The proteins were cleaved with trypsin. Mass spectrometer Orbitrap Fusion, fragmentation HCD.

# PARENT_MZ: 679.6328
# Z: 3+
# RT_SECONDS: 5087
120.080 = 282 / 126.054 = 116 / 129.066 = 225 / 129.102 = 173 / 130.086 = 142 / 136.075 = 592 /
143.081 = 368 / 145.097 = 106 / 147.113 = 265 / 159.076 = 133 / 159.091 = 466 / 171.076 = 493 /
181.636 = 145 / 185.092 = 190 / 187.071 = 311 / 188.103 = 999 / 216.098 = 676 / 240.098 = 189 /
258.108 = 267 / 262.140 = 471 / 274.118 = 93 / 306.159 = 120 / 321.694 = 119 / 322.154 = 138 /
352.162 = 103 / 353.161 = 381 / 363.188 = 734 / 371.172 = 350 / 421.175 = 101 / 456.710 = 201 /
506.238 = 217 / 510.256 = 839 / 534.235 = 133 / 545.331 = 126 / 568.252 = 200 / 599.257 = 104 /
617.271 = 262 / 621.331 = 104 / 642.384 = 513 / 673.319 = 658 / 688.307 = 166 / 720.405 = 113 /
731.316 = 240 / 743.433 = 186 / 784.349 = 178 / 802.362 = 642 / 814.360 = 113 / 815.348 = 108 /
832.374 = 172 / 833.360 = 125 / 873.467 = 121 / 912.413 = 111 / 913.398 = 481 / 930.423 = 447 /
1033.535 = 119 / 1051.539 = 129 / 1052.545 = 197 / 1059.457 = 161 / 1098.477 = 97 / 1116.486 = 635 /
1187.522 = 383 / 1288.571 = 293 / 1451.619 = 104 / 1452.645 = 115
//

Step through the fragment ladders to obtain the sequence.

Precursor m/z 679.6328, charge 3+, neutral mass 2035.877 Da.

Series: y; read from: C-terminus; start: water plus a proton (19.018):
y1 147.113: +128.095 = K
y2 262.140: +115.027 = D
y3 363.188: +101.048 = T
y4 510.256: +147.068 = F
y5 673.319: +163.063 = Y
y6 802.362: +129.043 = E
y7 930.423: +128.061 = Q
y8 1059.457: +129.034 = E
y9 1116.486: +57.029 = G
y10 1187.522: +71.036 = A
y11 1288.571: +101.049 = T
Beyond the last y ion, up to the whole peptide (MH+): 748.31 = residues not identified by this step

From these steps alone: (748.31 Da)TAGEQEYFTDK.

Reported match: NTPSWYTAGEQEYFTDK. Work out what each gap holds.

748.31 = NTPSWY (calculated 748.318)
Calculated mass 2035.880 Da; observed 2035.877 Da.

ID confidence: 0.99
Peaks accounted for: a2+ at 188.10; y4+ at 510.26; y3+ at 363.19; b2+ at 216.10; y5+ at 673.32; y6+ at 802.36; y9+ at 1116.49; imm. Y at 136.08; y7-NH3+ at 913.40; y2+ at 262.14; imm. W at 159.09; y7+ at 930.42; y10+ at 1187.52; internal PSW-H2O at 353.16; internal PSW at 371.17; internal GE at 187.07; y11+ at 1288.57; imm. F at 120.08; internal EQ at 258.11; y1+ at 147.11; b6-H2O+ at 731.32; internal AG at 129.07; y7-H2O++ at 456.71; b5-H2O+ at 568.25; internal PS at 185.09; internal EQ-H2O at 240.10; y6-H2O+ at 784.35; y1-H2O+ at 129.10; y8+ at 1059.46; y1-NH3+ at 130.09; internal GE-CO at 159.08; internal PSWY at 534.24; y7-H2O+ at 912.41; internal QEY at 421.18; y9-H2O+ at 1098.48; internal SW at 274.12